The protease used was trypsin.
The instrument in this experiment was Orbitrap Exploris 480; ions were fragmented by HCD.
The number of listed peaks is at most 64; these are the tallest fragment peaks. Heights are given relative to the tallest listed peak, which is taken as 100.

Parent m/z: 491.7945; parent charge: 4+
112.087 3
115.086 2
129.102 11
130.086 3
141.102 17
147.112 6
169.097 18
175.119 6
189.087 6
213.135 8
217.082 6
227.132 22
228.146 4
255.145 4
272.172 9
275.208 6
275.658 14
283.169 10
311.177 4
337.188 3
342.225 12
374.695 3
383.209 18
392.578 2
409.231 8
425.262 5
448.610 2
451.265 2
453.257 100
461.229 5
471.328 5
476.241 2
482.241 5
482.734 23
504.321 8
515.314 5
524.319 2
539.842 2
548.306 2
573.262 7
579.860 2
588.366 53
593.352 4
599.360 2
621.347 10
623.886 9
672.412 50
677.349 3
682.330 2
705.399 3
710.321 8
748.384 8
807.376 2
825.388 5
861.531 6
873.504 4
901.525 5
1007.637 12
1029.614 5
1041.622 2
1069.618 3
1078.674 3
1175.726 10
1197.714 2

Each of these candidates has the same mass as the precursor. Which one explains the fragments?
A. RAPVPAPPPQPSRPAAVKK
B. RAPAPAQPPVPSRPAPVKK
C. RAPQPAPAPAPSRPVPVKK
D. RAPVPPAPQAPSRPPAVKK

C, which is RAPQPAPAPAPSRPVPVKK.

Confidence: 99%
Assigned peaks: imm R-NH3 112.09 | y1-H2O 129.10 | y1-NH3 130.09 | AP-CO internal 141.10 | y1 147.11 | AP internal 169.10 | b4 2+ 227.13 | b2 228.15 | y2 275.21 | b5 2+ 275.66 | b6 2+ 311.18 | PAPA internal 337.19 | y11 3+ 392.58 | a4 425.26 | y13 3+ 448.61 | b4 453.26 | y4 471.33 | y9 2+ 504.32 | y10 2+ 539.84 | y11 2+ 588.37 | a6 593.35 | b6 621.35 | y12 2+ 623.89 | y13 2+ 672.41 | y9 1007.64 | y10 1078.67 | y11 1175.73